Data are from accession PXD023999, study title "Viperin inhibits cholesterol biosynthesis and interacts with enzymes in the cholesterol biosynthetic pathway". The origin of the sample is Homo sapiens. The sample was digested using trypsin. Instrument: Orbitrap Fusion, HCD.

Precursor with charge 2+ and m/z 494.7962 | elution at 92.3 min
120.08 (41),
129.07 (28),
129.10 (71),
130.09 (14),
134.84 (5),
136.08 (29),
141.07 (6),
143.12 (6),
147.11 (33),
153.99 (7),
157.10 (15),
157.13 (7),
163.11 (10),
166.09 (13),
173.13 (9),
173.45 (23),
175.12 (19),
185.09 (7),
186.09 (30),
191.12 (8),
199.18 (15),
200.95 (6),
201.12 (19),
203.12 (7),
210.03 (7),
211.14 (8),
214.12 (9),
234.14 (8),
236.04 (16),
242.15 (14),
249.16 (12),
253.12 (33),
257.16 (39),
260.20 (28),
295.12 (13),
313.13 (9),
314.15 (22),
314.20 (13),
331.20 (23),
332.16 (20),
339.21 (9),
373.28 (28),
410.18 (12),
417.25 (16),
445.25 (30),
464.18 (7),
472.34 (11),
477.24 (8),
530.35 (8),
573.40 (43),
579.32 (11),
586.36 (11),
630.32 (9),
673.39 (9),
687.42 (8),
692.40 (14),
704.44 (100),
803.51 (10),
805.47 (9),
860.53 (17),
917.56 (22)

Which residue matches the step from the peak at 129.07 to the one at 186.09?
gap=57.02; residue=glycine (G); residue mass=57.02

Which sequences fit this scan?
AGGVMTVLIK (near certain)

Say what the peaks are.
b2 at 129.07 | y1-H2O at 129.10 | y1-NH3 at 130.09 | y1 at 147.11 | b3 at 186.09 | int(GGV) at 214.12 | y2 at 260.20 | int(VMT-H2O) at 314.15 | int(VMT) at 332.16 | y3 at 373.28 | int(MTVL) at 445.25 | y4 at 472.34 | y5 at 573.40 | y6-NH3 at 687.42 | y6 at 704.44 | y7 at 803.51 | y8 at 860.53 | y9 at 917.56

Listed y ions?
y1, y2, y3, y4, y5, y6, y7, y8 and y9.

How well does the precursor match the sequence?
Taking 494.7966 as the calculated m/z, the error equals -0.8 ppm.

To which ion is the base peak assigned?
m/z 704.44 represents y6, namely the last 6 residues (MTVLIK), charge 1+.